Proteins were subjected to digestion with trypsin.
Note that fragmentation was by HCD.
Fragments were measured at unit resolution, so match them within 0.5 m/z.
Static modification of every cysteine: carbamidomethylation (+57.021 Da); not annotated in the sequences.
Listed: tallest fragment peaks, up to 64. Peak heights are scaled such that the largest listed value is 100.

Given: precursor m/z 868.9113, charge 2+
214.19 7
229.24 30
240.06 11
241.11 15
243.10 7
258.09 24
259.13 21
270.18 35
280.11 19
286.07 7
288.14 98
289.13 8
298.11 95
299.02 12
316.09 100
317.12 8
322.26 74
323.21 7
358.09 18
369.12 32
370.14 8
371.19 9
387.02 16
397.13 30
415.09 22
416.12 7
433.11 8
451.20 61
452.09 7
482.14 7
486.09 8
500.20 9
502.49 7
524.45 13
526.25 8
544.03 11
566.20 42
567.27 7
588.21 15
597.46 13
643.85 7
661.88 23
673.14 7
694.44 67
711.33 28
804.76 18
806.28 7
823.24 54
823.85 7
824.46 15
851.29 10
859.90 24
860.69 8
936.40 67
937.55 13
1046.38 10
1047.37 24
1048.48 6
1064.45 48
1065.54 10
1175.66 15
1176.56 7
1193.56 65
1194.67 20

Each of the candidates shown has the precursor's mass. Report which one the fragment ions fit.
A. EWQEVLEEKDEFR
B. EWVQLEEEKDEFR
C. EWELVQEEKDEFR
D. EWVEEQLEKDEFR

Selected: D, EWVEEQLEKDEFR. Count the b and y ions that match: 10 for A, 13 for B, 9 for C and 17 for D.

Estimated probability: 0.99
Fragment ions: y2 +FR = 322.26 | y3 +E = 451.20 | y4 +D = 566.20 | y5 +K = 694.44 | y6 +E = 823.24 | y7 +L = 936.40 | y8 +Q = 1064.45 | y9 +E = 1193.56 | y9^2 = 597.46 | y10^2 +E = 661.88 | y11^2 +V = 711.33 | b2 +EW = 316.09 | b3 +V = 415.09 | b5 +EE = 673.14 | b10^2 = 643.85 | y3-H2O = 433.11 | y6-NH3 = 806.28 | y8-H2O = 1046.38 | y8-NH3 = 1047.37 | y9-H2O^2 = 588.21 | b2-H2O = 298.11 | b3-H2O = 397.13 | b4-H2O = 526.25 | a2 = 288.14 | a3 = 387.02 | precursor-H2O^2 = 859.90 | b3 13C = 416.12 | y3 13C = 452.09 | y4 13C = 567.27 | y7 13C = 937.55 | y8-NH3 13C = 1048.48 | y8 13C = 1065.54 | y9 13C = 1194.67